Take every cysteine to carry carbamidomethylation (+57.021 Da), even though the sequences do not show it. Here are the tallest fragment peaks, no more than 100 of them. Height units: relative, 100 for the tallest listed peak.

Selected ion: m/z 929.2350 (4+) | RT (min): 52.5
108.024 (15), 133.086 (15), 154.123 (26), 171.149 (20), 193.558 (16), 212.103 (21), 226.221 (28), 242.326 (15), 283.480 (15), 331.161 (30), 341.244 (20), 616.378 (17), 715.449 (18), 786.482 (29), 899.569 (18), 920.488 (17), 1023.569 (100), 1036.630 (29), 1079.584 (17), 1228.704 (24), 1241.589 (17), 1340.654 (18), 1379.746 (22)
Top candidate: [Carbamyl]-SSLATMAHAQSLVEAQPNVDKLVEDHLAVQSLIR
Conf.: doubtful, 35%
Observed mass: 3712.911 Da
Annotation:
int. PN: 212.103
b3: 331.161
y5: 616.378
y6: 715.449
y7: 786.482
y8: 899.569
y18++: 1023.569
y9: 1036.630
b12: 1241.589
b13: 1340.654
y12: 1379.746

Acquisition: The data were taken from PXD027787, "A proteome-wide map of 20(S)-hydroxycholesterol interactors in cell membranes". Organism of origin: Mus musculus. Conditions of this sample: strain: NIH3T3; material: cell lysate; extract: biotinylated 20(S)-hydroxycholesterol probe pulldown. Protein cleavage by trypsin. MS/MS fragmentation: HCD.